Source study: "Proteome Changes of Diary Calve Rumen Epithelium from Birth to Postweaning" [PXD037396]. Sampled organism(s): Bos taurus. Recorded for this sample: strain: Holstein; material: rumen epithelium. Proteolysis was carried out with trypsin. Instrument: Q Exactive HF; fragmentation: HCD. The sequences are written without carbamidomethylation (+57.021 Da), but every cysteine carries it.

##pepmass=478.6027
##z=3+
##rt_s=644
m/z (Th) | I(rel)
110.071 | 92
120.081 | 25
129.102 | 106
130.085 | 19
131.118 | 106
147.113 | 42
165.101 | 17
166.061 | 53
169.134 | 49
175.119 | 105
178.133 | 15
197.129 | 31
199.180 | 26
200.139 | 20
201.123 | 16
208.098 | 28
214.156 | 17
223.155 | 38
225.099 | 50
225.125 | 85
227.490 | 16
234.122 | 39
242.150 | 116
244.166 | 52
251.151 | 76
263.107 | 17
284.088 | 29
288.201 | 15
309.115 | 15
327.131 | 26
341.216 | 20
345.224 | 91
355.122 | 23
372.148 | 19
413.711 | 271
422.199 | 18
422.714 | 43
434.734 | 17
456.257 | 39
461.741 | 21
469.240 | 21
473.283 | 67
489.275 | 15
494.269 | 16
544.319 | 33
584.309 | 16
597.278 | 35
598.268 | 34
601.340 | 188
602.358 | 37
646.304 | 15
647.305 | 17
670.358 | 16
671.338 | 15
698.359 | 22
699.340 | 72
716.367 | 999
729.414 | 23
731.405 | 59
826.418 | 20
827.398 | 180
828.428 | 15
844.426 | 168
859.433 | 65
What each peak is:
147.113: y1
244.166: y2
859.433: y8
494.269: y9^2
251.151: b2
129.102: y1-H2O
130.085: y1-NH3
223.155: a2
110.071: immonium H
Proposed peptides:
1) LHPVKPMNTTAPK - 90%
Chemical formula: C64H108N18O17S; Calculated monoisotopic mass: 1432.7861 Da; Mass error: +0.2 ppm; Share of listed intensity explained: 13%; Bonds covered: 5 of 12; Source protein: Rab11 family-interacting protein 1 (RAB11FIP1, E1BKQ2); Protein positions: 1113-1125; Protein's organism: Bos taurus; Neutral mass: 1432.786 Da; Order not shown by the fragments: L1-H2, P3-V4, P6-A11